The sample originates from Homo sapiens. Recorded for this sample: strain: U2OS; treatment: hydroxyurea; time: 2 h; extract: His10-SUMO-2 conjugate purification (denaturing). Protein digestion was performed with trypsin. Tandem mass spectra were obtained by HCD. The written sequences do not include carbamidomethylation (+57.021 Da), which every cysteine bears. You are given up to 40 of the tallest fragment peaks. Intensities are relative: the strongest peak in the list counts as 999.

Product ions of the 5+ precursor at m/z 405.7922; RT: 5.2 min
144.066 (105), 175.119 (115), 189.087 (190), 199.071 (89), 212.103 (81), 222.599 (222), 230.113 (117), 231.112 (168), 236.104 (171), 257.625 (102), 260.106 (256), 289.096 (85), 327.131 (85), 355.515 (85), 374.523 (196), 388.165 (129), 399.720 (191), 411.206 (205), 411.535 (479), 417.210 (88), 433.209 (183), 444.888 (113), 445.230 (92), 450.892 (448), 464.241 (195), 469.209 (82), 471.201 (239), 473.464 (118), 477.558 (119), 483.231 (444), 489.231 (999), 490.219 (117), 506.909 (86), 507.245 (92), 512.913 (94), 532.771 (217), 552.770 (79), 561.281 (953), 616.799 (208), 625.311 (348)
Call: VCQTADTQGHEHQTTRR - 99%
PTMs: only the fixed ones | Chemical formula: C79H129N31O30S | Theoretical neutral mass: 2023.9242 Da | Precursor mass error: +0.2 ppm | Backbone bonds with an ion: 11 of 16 | From protein: Zinc finger protein Rlf (RLF, Q13129) | Species: Homo sapiens | Order not fixed by the main ion series: V1-C2, H12-R16
Explained peaks:
175.119 → y1+
399.720 → y6++
464.241 → y7++
532.771 → y8++
355.515 → y8+++
561.281 → y9++
374.523 → y9+++
625.311 → y10++
417.210 → y10+++
450.892 → y11+++
489.231 → y12+++
512.913 → y13+++
260.106 → b2+
388.165 → b3+
552.770 → y9-NH3++
616.799 → y10-NH3++
471.201 → b4-H2O+
212.103 → int(QT-H2O)
230.113 → int(QT)
289.096 → int(CQ)